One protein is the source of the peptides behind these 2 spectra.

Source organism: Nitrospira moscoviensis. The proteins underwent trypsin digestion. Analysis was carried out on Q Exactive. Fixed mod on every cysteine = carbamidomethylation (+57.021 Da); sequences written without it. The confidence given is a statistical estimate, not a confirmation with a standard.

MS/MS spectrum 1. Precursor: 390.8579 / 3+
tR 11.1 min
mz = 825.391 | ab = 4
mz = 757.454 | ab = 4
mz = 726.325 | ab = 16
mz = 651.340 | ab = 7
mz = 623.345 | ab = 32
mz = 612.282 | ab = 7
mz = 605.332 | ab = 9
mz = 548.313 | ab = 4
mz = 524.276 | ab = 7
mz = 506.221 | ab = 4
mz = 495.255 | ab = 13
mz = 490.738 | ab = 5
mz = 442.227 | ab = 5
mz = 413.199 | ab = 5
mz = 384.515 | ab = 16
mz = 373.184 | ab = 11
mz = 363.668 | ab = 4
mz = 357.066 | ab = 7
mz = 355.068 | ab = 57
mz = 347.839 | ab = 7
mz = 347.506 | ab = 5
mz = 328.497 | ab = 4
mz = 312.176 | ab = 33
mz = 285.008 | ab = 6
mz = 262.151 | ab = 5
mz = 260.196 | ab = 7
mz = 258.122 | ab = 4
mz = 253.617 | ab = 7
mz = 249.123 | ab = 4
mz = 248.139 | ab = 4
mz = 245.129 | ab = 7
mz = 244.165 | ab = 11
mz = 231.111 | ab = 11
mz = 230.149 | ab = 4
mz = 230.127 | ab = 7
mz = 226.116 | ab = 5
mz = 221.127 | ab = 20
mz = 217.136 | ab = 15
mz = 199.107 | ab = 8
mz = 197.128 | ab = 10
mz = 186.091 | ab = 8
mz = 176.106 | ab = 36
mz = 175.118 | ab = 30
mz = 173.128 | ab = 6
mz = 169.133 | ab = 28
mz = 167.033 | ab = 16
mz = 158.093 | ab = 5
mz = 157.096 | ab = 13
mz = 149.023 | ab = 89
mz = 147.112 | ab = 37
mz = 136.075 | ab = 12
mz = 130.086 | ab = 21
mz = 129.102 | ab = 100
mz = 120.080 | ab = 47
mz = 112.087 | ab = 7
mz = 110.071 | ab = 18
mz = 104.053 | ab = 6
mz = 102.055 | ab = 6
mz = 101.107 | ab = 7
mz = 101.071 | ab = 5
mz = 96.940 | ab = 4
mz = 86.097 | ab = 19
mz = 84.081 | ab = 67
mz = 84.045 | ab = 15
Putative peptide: FTPVNGQDHR
P(correct): 0.99
Peak assignments: imm. Q-17 at 84.045, imm. Q at 101.071, imm. H at 110.071, imm. R-17 at 112.087, imm. F at 120.080, y1-17 at 158.093, y1 at 175.118, a2 at 221.127, b2-18 at 231.111, b2 at 249.123, y2 at 312.176, y6^2+ at 363.668, y7^2+ at 413.199, y5 at 612.282, y6 at 726.325, y7 at 825.391

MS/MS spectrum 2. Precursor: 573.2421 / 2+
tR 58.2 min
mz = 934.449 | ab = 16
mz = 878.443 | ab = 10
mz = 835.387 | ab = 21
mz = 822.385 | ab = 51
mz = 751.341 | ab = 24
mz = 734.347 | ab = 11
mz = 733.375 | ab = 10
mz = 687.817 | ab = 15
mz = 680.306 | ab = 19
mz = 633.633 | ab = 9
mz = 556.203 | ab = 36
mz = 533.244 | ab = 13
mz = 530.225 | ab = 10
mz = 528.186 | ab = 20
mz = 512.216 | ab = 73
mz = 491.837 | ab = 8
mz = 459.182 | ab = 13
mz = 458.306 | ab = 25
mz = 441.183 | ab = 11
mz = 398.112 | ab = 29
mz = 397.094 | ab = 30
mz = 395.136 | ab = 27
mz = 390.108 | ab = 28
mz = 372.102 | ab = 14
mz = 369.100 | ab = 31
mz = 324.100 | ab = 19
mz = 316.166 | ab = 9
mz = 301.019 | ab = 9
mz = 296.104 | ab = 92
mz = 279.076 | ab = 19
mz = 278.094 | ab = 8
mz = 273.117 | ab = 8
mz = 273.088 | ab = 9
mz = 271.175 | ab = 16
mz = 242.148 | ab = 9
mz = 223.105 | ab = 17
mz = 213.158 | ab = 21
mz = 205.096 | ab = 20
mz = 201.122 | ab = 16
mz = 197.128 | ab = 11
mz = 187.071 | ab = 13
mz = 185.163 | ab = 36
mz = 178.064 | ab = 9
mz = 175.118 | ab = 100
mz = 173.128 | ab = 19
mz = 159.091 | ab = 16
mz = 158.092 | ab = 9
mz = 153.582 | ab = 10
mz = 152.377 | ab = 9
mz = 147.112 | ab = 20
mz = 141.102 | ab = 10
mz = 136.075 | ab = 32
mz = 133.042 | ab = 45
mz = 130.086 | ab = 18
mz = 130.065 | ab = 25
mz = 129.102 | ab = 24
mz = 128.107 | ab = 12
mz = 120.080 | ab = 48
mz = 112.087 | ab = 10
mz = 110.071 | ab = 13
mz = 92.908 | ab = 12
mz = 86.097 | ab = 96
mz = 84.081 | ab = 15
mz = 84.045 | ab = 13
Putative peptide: CYAAFGWDR
P(correct): 0.99
Peak assignments: imm. R-17 at 112.087, imm. F at 120.080, a1 at 133.042, imm. Y at 136.075, y1-17 at 158.092, imm. W at 159.091, y1 at 175.118, y2-17 at 273.117, a2 at 296.104, b2 at 324.100, b3 at 395.136, y4 at 533.244, y5 at 680.306, y6 at 751.341, y7 at 822.385

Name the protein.
Putative 2,5-diketo-D-gluconic acid reductase (NITMOv2_2022, A0A0K2GC65).

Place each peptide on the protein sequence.
FTPVNGQDHR (77-86), CYAAFGWDR (180-188).

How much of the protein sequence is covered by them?
19/279 residues (7%).